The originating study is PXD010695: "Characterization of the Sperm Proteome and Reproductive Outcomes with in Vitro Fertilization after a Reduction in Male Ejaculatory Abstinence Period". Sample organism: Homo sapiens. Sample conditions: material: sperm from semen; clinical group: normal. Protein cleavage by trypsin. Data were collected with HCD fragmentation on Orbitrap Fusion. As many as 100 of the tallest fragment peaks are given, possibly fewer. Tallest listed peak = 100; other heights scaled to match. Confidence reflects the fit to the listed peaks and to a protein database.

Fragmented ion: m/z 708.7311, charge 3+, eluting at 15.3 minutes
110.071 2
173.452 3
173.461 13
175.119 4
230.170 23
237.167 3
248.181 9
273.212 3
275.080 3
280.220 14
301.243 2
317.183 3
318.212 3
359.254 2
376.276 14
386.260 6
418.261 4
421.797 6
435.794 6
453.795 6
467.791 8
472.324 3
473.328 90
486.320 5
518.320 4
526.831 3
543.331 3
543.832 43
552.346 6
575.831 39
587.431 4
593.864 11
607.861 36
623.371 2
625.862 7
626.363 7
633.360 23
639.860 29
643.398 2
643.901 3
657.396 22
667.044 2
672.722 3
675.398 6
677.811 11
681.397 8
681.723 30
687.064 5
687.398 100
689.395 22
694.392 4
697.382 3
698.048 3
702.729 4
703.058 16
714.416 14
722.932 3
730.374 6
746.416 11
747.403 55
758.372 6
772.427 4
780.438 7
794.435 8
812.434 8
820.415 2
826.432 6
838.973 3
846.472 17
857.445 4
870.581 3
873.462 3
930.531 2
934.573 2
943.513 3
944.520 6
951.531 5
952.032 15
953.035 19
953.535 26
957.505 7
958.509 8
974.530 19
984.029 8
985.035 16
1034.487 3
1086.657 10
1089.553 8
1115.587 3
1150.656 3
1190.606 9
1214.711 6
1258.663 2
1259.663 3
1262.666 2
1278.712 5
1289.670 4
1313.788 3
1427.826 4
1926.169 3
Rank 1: [TMT6plex]-K[TMT6plex]M[Oxidation]TVTDQVNC[Carbamidomethyl]PK[TMT6plex] [99%]
Mods: a TMT 6/10/11-plex tag on the N-terminus, a TMT 6/10/11-plex tag on K1, oxidation on M2, carbamidomethylation on C10 and a TMT 6/10/11-plex tag on K12 | Elemental formula: C82[13C]12H161N20[15N]3O27S2 | From protein: Apolipoprotein D (APOD, P05090) | Position in protein: 176-187 | Species: Homo sapiens | Precursor neutral mass: 2123.171 Da | Order taken from the database: M2-T3
Explained peaks: 376.28 = y1, 473.33 = y2, 237.17 = y2++, 633.36 = y3, 317.18 = y3++, 747.40 = y4, 846.47 = y5, 974.53 = y6, 1089.55 = y7, 1190.61 = y8, 1289.67 = y9, 587.43 = b1, 418.26 = b3++, 934.57 = b4, 467.79 = b4++, 518.32 = b5++, 1150.66 = b6, 575.83 = b6++, 1278.71 = b7, 639.86 = b7++, 689.40 = b8++, 746.42 = b9++, 826.43 = b10++, 730.37 = y4-NH3, 957.51 = y6-NH3, 870.58 = b4-CH4SO, 1086.66 = b6-CH4SO, 1214.71 = b7-CH4SO, 1313.79 = b8-CH4SO, 1427.83 = b9-CH4SO, 687.40 = precursor-CH4SO+++, 702.73 = precursor-H2O+++, 703.06 = precursor-NH3+++, 230.17 = intact tag, 958.51 = y6-NH3 13C